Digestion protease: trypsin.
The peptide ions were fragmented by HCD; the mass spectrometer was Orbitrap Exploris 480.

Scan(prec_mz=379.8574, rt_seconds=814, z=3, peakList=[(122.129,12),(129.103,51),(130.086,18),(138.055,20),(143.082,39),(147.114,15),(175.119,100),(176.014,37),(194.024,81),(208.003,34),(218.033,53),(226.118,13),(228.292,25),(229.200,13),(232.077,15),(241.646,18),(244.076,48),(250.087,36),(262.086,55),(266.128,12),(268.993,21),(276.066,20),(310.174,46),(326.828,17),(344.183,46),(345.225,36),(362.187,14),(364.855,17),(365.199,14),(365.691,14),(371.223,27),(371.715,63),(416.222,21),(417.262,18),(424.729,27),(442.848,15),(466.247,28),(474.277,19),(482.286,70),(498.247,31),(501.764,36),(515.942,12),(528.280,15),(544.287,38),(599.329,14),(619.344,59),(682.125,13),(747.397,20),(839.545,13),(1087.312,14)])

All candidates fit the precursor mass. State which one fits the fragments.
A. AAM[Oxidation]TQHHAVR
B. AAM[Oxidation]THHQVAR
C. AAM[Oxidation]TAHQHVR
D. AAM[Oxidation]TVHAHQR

A
b and y ions with a match: 10 for A, 6 for B, 5 for C and 5 for D.

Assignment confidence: almost certain, 99%
Interpreted peaks: y1 = 175.119 | y3 = 345.225 | y4 = 482.286 | y4²⁺ = 241.646 | y5 = 619.344 | y5²⁺ = 310.174 | y6 = 747.397 | y7²⁺ = 424.729 | y8²⁺ = 498.247 | b2 = 143.082 | y6-NH3²⁺ = 365.691 | y8-CH4SO²⁺ = 466.247 | b3-CH4SO = 226.118